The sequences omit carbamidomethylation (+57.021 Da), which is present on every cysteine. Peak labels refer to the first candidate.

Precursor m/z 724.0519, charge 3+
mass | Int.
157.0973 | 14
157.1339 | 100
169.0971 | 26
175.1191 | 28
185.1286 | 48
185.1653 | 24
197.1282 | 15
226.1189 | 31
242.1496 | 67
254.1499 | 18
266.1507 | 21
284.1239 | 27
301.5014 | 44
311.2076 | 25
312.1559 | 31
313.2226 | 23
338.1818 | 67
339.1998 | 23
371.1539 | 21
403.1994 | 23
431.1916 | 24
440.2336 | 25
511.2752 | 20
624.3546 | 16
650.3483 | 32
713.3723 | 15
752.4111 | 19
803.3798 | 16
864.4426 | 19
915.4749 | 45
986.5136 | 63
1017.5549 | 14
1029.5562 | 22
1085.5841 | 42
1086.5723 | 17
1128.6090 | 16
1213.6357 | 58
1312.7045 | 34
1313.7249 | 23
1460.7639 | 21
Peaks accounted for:
y1	175.1191
y3	440.2336
y4	511.2752
y5	624.3546
y6	752.4111
y7	915.4749
y8	986.5136
y10	1213.6357
y11	1312.7045
b2	185.1286
b3	242.1496
a2	157.1339
GV internal	157.0973
PDA internal	284.1239
SPDA internal	371.1539
PDAF internal	431.1916
Putative IDs:
* ALGVSPDAFVQVAYQLAHQR - 99%
Chemical formula: C98H152N28O28; Share of listed intensity explained: 50%; Backbone bonds with an ion: 11 of 19; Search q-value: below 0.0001; Neutral mass: 2169.134 Da; Order not shown by the fragments: A1-L2, V4-F9, Q11-V12, H18-Q19

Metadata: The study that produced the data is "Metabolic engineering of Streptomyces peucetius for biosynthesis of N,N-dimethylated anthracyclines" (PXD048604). Organism of origin: Streptomyces peucetius subsp. caesius. The peptides result from digestion with trypsin. Fragmentation by HCD; spectra measured on Q Exactive HF.